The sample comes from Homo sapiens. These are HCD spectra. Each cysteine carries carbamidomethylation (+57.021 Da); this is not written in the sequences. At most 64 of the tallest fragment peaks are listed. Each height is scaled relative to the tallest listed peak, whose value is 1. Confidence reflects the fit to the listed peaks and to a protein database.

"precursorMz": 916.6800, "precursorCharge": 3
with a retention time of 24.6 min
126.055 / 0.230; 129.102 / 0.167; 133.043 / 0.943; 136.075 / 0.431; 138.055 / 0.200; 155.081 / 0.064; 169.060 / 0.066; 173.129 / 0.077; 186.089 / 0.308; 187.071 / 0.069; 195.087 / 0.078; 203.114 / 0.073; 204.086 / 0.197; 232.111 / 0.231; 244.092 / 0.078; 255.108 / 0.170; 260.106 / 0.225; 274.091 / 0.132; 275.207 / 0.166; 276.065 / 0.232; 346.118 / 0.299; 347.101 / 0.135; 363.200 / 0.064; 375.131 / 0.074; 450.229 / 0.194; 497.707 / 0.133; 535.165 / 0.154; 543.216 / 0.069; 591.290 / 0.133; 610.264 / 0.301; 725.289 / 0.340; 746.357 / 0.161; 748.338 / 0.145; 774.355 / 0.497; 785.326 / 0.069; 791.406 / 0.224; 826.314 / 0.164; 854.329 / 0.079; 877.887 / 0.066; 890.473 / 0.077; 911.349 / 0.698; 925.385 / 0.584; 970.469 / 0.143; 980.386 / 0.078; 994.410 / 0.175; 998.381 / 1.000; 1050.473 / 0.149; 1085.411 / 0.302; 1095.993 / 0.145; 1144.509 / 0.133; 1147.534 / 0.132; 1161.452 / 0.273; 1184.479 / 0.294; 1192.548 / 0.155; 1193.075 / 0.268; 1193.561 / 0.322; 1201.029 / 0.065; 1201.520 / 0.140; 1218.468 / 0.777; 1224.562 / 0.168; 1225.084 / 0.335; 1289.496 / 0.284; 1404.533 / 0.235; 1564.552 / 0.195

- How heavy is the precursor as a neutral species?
  2747.018 Da. Working: subtract the proton mass 1.00728 from the m/z, then multiply by 3.

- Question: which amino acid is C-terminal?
  Serine, S.

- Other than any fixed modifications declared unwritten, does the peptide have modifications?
  The answer is no.

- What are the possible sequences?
  GHGLCEDGVCVCDAGYSGEDCSTRS (prob. 0.90)

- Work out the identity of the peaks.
  y9 (998.38), Imm-C(cam) (133.04), y11 (1218.47), y8 (911.35), b9 (925.39), Imm-Y (136.08), y6 (725.29), b10 (1085.41), y5 (610.26), b11 (1184.48), y12 (1289.50), y10 (1161.45), y13 (1404.53), int CD (276.07), int VC-CO (232.11), int VC (260.11), y14 (1564.55), y4 (450.23), b8 (826.31), int CVCD (535.17), int CDA (347.10), y7 (854.33), b2 (195.09), int DAG (244.09), int VCD (375.13), b10^2 (543.22), int DA (187.07), y3 (363.20)

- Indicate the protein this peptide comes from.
  Tenascin-X (TNXB, P22105), residues 534 to 558.